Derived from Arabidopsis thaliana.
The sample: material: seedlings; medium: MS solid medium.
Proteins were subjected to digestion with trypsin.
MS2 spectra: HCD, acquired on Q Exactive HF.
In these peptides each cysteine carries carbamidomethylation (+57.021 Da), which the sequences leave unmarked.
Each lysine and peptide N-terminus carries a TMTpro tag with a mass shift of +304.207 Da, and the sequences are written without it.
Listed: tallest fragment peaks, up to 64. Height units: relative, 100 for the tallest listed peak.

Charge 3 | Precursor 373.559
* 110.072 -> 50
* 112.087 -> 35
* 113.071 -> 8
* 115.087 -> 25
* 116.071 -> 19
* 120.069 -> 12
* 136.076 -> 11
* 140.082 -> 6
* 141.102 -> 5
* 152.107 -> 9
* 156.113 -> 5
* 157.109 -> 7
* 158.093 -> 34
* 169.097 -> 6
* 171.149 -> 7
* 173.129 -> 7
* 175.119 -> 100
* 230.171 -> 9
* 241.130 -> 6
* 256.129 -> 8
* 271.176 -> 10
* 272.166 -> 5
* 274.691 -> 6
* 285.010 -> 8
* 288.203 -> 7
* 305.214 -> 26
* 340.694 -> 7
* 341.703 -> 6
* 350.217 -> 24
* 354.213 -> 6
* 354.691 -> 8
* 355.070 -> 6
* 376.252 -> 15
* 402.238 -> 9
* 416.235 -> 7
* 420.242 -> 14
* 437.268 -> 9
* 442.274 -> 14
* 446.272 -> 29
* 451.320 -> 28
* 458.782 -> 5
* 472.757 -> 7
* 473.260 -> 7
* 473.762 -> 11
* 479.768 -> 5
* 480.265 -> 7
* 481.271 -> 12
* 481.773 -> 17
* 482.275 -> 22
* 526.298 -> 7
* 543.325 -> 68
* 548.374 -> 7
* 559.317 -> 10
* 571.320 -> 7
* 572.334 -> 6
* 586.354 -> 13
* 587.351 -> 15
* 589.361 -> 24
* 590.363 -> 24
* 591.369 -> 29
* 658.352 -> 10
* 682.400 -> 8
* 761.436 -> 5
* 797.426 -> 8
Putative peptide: DRPASLR, high, 98%
Mods: only the fixed ones
Monoisotopic mass: 1117.6528 Da
Matched intensity: 43%
Bonds covered: 5 of 6
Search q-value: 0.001
Residues the ladder does not order: A4-S5
Peak assignments: 112.087 [immonium R-NH3]; 157.109 [y1-H2O]; 158.093 [y1-NH3]; 175.119 [y1]; 256.129 [int(PAS)]; 271.176 [y2-NH3]; 272.166 [y5++]; 288.203 [y2]; 305.214 [whole tag]; 341.703 [y6-NH3++]; 350.217 [y6++]; 416.235 [b5++]; 420.242 [b1]; 446.272 [y4]; 526.298 [y5-NH3]; 543.325 [y5]; 559.317 [b2-NH3]; 682.400 [y6-NH3]